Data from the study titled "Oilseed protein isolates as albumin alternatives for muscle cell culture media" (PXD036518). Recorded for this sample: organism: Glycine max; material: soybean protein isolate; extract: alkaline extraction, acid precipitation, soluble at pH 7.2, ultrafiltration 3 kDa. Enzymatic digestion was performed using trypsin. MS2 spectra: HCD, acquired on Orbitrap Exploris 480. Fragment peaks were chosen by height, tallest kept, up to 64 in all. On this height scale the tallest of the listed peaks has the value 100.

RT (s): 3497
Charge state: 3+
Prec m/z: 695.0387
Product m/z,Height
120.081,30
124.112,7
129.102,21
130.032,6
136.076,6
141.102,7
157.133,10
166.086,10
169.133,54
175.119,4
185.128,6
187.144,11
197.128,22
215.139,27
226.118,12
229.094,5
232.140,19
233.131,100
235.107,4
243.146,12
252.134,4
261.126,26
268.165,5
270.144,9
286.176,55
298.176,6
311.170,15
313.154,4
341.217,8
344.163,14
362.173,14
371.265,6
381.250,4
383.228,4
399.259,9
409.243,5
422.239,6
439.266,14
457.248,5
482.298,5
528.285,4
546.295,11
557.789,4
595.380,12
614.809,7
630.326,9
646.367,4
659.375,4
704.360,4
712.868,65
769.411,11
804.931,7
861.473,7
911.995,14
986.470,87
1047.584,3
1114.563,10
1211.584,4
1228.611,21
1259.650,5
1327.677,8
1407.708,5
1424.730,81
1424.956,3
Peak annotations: 166.086 [y1], 313.154 [y2], 986.470 [y8], 1114.563 [y9], 557.789 [y9 2+], 1228.611 [y10], 614.809 [y10 2+], 1327.677 [y11], 1424.730 [y12], 712.868 [y12 2+], 769.411 [y13 2+], 804.931 [y14 2+], 861.473 [y15 2+], 911.995 [y16 2+], 261.126 [b2], 362.173 [b3], 546.295 [b5], 659.375 [b6], 1211.584 [y10-NH3], 1407.708 [y12-NH3], 704.360 [y12-NH3 2+], 197.128 [b2-CH4SO], 298.176 [b3-CH4SO], 344.163 [b3-H2O], 457.248 [b4-H2O], 482.298 [b5-CH4SO], 528.285 [b5-H2O], 595.380 [b6-CH4SO], 233.131 [a2], 157.133 [int(LA-CO)], 185.128 [int(LA)], 187.144 [int(IT-CO)], 215.139 [int(IT)], 235.107 [int(SF)], 243.146 [int(NK)], 268.165 [int(TLA-H2O)], 286.176 [int(TLA)], 311.170 [int(PVN)], 381.250 [int(AIPV)], 399.259 [int(ITLA)], 439.266 [int(PVNK)], 120.081 [F immonium]
Candidates:
1. M[+15.9949]ITLAIPVNKPGRFESFF 0.99
Modified residues: oxidation on M1
Monoisotopic mass: 2082.0972 Da
Matched intensity: 79%
Cleavages seen: 11 of 17
Measured neutral mass: 2082.094 Da
Order not shown by the fragments: M1-I2, P11-S16